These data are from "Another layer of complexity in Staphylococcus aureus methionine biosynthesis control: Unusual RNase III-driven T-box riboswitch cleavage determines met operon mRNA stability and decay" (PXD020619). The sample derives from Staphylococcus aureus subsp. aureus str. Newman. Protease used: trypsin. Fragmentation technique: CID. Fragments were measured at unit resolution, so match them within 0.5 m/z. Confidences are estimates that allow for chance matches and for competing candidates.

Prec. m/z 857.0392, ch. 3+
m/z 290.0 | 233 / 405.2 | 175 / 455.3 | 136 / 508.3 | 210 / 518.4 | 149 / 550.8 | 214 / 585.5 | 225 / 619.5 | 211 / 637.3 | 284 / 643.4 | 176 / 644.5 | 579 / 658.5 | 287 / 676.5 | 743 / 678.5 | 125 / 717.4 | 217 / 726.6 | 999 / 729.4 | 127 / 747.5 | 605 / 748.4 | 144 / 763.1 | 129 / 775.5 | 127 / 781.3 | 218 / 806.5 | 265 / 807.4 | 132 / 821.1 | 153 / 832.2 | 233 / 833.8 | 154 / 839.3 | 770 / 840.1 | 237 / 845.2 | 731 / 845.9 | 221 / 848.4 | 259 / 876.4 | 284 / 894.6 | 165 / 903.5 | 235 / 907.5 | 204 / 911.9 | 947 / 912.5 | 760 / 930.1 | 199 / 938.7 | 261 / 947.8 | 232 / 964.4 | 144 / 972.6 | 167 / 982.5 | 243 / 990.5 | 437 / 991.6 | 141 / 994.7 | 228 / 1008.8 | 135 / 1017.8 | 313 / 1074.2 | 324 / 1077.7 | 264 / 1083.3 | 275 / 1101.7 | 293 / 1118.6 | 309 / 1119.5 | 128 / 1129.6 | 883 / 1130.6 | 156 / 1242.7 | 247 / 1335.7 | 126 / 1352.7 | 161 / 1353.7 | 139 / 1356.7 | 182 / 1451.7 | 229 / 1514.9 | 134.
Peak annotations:
y3: 405.2
y4: 518.4
y5: 619.5
y6: 676.5
b6: 678.5
b13-H2O^2: 717.4
b13^2: 726.6
y7-H2O: 729.4
y7: 747.5
y7 isotope: 748.4
b7: 806.5
b7 isotope: 807.4
y15^2: 832.2
y8: 876.4
b8: 907.5
b16^2: 911.9
b17^2: 947.8
y9: 990.5
y9 isotope: 991.6
b20-H2O^2: 1074.2
b20^2: 1083.3
y10: 1118.6
y10 isotope: 1119.5
b12: 1352.7
b12 isotope: 1353.7
b13: 1451.7
ID: [Gln->pyro-Glu]-QVHNESQTSEDNVQNEAGTIDDR
Estimated probability: 99%
Competing matches: none
Modifications: cyclisation to pyroglutamate on the N-terminus; Calculated mass: 2568.0960 Da; Cleavages seen: 12 of 22; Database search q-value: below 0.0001; Protein: Elastin-binding protein EbpS (ebpS, A6QH29); Protein positions: 69-91; Organism: Staphylococcus aureus